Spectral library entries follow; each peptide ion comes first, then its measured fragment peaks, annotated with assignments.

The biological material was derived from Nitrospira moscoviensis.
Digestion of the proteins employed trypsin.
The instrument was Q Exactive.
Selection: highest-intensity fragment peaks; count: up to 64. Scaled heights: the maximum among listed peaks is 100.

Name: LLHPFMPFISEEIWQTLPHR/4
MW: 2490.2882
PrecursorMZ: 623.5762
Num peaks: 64
173.1272 8
175.1181 42 y1
189.0862 15 internal SE-CO
197.1277 9 internal TL-H2O
213.0857 5
215.1379 29 internal TL
217.0809 33 internal SE
217.1312 24 internal PF-CO
221.0830 12
225.0415 20
235.1181 18 internal HP
239.0936 37
243.1324 17 internal EI
245.1267 27 internal PF
259.0908 10 internal EE
295.1017 17
299.0601 13
300.1682 5 internal IW
312.1773 6 y2
313.1120 6
315.1425 9 internal WQ
332.2017 10
339.2089 11
346.1230 45 internal SEE
346.2202 8 b3-H2O
356.2030 8
358.2120 10 internal PFI
364.1768 6
364.2324 49 b3
369.1203 11
376.1659 8 internal PFM
392.2023 16 y3-NH3
402.2491 5
409.2287 100 y3
418.7238 8 b7²⁺
431.2105 7
441.1984 6
459.2057 15 internal ISEE
513.2265 6 internal HPFM
522.3115 19 y4
580.3591 6 a5
602.3381 6
603.3435 6
608.3549 27 b5
703.3283 7 internal PFISEE
711.3995 14 a6
716.4266 11
717.4325 13
733.4099 8 y6-H2O
734.3911 11 y6-NH3
739.3933 62 b6
751.4178 46 y6
816.5076 8
817.5051 12
887.5403 10
888.5330 16
937.4953 59 y7
955.5158 6 a8
983.5106 33 b8
1001.6060 8
1002.6208 9
1050.5743 12 y8
1179.6189 7 y9
1395.6993 7 y11
Confidence in the match: secure

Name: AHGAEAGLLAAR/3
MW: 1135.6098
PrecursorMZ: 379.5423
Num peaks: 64
84.0447 3 Imm-E-H2O
84.0811 28
86.0966 100 Imm-L/I
92.9026 2
96.9393 3
102.0551 4 Imm-E
104.0531 3
105.0333 3
110.0712 10 Imm-H
115.0861 3
116.0703 4
120.0803 4
129.1017 16
136.0752 4
143.1176 6 internal GL-CO
153.5787 3
158.0918 7 y1-NH3
158.8528 2
160.0786 5 b4-H2O²⁺
171.1117 3 internal GL
173.1277 5
175.1180 28 y1
185.1272 4 internal LA
195.0873 2 internal HG
197.1637 2
199.1802 11 internal LL-CO
200.1395 5
201.1219 3
204.1344 4
209.1030 7 b2
212.3141 2
227.1760 3 internal LL
229.1288 4 y2-NH3
231.1124 3
246.1550 7 y2
251.0203 3
251.0453 41
252.1306 3
266.1246 5 b3
268.5426 3
288.2015 23
301.0304 2
308.8062 3
317.1909 29 y3
337.1605 3 b4
352.7962 3
403.2251 3
430.2754 25 y4
466.2007 4 b5
516.3102 5
532.3046 10
537.2411 3 b6
543.3568 3 y5
549.2336 3
557.3723 5
560.5106 2
566.2626 4 a7
579.2615 3
594.2576 12 b7
629.3945 9
645.3945 4
707.3398 4 b8
1107.9219 3
1151.3165 3
Confidence in the match: secure